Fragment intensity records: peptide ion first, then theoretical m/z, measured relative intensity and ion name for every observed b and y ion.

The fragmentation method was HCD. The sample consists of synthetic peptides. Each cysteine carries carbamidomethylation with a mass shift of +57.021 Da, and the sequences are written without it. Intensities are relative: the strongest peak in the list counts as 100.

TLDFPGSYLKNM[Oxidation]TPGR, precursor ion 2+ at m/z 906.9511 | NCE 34
175.12	20	y1
215.14	45	b2
232.14	7	y2
329.19	33	y3
330.17	100	b3
430.24	13	y4
668.84	54	y12^2
691.32	19	y6
742.37	23	y13^2
819.41	18	y7
932.50	10	y8
1095.56	9	y9
1239.61	11	y11
1336.67	43	y12

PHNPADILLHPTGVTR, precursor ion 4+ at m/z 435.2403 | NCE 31
175.08	1	b3^2
175.12	6	y1
223.61	13	b4^2
235.12	52	b2
259.13	3	b5^2
276.17	1	y2
315.68	6	y6^2
316.64	9	b6^2
349.16	73	b3
384.21	27	y7^2
432.26	3	y4
440.75	7	y8^2
446.21	4	b4
463.93	1	y13^3
497.30	20	y9^2
517.25	2	b5
533.30	5	y5
553.84	8	y10^2
611.35	21	y11^2
630.36	100	y6
632.28	15	b6
646.87	1	y12^2
745.36	4	b7
767.42	24	y7
880.50	9	y8
993.58	2	y9

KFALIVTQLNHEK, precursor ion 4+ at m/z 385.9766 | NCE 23
147.11	10	y1
276.16	4	y2
290.49	2	y7^3
323.51	9	y8^3
347.21	11	b3
384.70	10	y6^2
413.21	6	y3
435.23	100	y7^2
460.29	81	b4
484.76	86	y8^2
527.26	8	y4
541.30	6	y9^2
573.38	44	b5
640.34	24	y5
672.44	3	b6
768.40	15	y6
869.45	10	y7

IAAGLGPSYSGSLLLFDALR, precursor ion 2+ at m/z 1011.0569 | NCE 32
175.12	17	y1
185.13	26	b2
256.17	8	b3
288.20	7	y2
313.19	81	b4
359.24	59	y3
426.27	11	b5
474.27	25	y4
483.29	9	b6
580.35	1	b7
621.34	45	y5
667.38	2	b8
677.87	1	y12^2
734.42	47	y6
769.91	28	y14^2
798.43	16	y15^2
830.44	3	b9
847.50	38	y7
854.97	3	y16^2
883.48	4	y17^2
917.47	1	b10
919.00	3	y18^2
954.51	1	y19^2
960.59	18	y8
1047.62	16	y9
1061.53	1	b12
1104.64	55	y10
1191.67	96	y11
1287.69	1	b14
1354.74	34	y12
1441.77	20	y13
1538.82	85	y14
1595.84	100	y15
1708.93	5	y16
1765.95	4	y17
1836.99	2	y18

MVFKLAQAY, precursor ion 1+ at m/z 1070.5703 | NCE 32
231.12	57	b2
378.18	32	b3
506.28	31	b4
619.36	100	b5
690.40	71	b6
693.39	22	y6
818.46	27	b7
840.46	14	y7
889.50	22	b8

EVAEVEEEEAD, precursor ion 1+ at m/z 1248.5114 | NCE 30
134.04	5	y1
205.08	5	y2
229.12	38	b2
300.16	62	b3
429.20	100	b4
463.17	5	y4
528.27	29	b5
657.31	24	b6
786.35	20	b7
915.39	10	b8
1044.44	6	b9

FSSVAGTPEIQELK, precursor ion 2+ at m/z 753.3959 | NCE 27
147.11	4	y1
235.11	14	b2
260.20	6	y2
322.14	12	b3
389.24	4	y3
421.21	7	b4
428.74	4	y7^2
479.27	1	y8^2
492.25	8	b5
517.30	9	y4
543.30	2	y10^2
549.27	2	b6
592.83	1	y11^2
630.38	7	y5
636.35	1	y12^2
650.31	3	b7
759.42	2	y6
856.48	100	y7
957.53	21	y8
989.49	1	b10
1014.55	95	y9
1085.58	90	y10
1184.65	10	y11
1246.59	1	b12
1271.68	10	y12
1358.72	2	y13

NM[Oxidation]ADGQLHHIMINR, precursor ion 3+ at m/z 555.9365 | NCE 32
175.12	7	y1
262.09	32	b2
289.16	4	y2
333.12	4	b3
392.22	25	y6^2
402.25	7	y3
448.15	1	b4
460.75	21	y7^2
517.29	7	y8^2
533.29	28	y4
581.32	2	y9^2
609.83	53	y10^2
646.37	31	y5
667.34	87	y11^2
689.32	1	b12^2
702.86	100	y12^2
776.38	4	y13^2
783.43	38	y6
883.37	1	b8
920.49	16	y7
1033.57	3	y8

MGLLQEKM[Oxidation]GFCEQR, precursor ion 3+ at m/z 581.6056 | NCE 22
175.12	1	y1
189.07	21	b2
296.63	3	y4^2
302.15	35	b3
303.18	3	y2
398.67	1	y6^2
415.24	11	b4
432.22	4	y3
472.19	4	y7^2
474.24	3	b8^2
502.75	2	b9^2
536.24	11	y8^2
543.30	6	b5
592.25	22	y4
600.76	27	y9^2
664.79	71	y10^2
672.34	4	b6
721.33	80	y11^2
739.32	2	y5
777.87	24	y12^2
796.34	8	y6
800.43	3	b7
806.38	100	y13^2
943.38	1	y7
1004.49	1	b9

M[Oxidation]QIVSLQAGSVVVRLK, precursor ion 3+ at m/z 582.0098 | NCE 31
147.11	34	y1
260.20	9	y2
276.10	60	b2
307.72	7	y5^2
357.26	10	y6^2
389.19	63	b3
400.77	10	y7^2
416.30	21	y3
429.28	21	y8^2
464.80	20	y9^2
488.25	31	b4
515.37	47	y4
528.83	18	y10^2
575.29	31	b5
585.37	16	y11^2
614.43	100	y5
628.89	61	y12^2
678.42	99	y13^2
688.37	18	b6
713.50	40	y6
734.96	58	y14^2
798.99	4	y15^2
800.54	38	y7
816.43	17	b7
857.56	90	y8
887.47	4	b8
928.59	75	y9
1031.52	2	b10
1056.65	20	y10
1169.74	3	y11
1256.77	7	y12

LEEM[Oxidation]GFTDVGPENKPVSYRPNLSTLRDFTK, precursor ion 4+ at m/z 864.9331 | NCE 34
147.11	3	y1
243.13	36	b2
372.18	12	b3
395.23	2	y3
510.26	1	y4
519.21	3	b4
632.01	3	y16^3
674.71	2	y17^3
712.72	2	y18^3
788.09	11	y20^3
807.10	24	y21^3
840.12	17	y22^3
849.45	11	y14^2
878.46	10	y23^3
898.99	5	y15^2
912.14	19	y24^3
947.51	100	y16^2
961.17	6	y25^3
980.17	11	y26^3
1011.56	10	y17^2
1068.58	12	y18^2
1133.10	3	y19^2
1181.63	15	y20^2
1210.14	27	y21^2
1259.67	7	y22^2
1291.70	3	y11
1317.19	4	y23^2
1367.71	5	y24^2

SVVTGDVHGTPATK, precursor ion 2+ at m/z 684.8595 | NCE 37
147.11	16	y1
187.11	100	b2
248.16	27	y2
286.18	14	b3
319.20	4	y3
356.19	11	y7^2
387.22	4	b4
405.73	8	y8^2
416.25	57	y4
463.24	2	y9^2
491.75	7	y10^2
517.30	10	y5
542.28	22	y11^2
559.27	7	b6
574.32	35	y6
591.81	11	y12^2
641.34	1	y13^2
711.38	30	y7
795.40	2	b8
810.45	17	y8
852.42	3	b9
925.47	6	y9
953.47	4	b10
982.50	24	y10
1083.54	37	y11
1121.56	2	b12
1182.61	16	y12

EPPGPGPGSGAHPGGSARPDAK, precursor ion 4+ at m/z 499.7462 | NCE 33
147.11	18	y1
218.15	100	y2
227.10	26	b2
381.18	4	b4
401.21	3	y8^2
430.23	7	y4
478.25	29	y10^2
487.91	16	y16^3
535.25	3	b6
539.27	19	y18^3
558.28	9	y19^3
586.33	3	y5
590.63	20	y20^3
657.37	5	y6
682.84	8	y15^2
731.36	17	y16^2
744.40	7	y7
759.87	12	y17^2
801.42	9	y8
808.40	7	y18^2
836.91	10	y19^2
858.44	28	y9
955.50	11	y10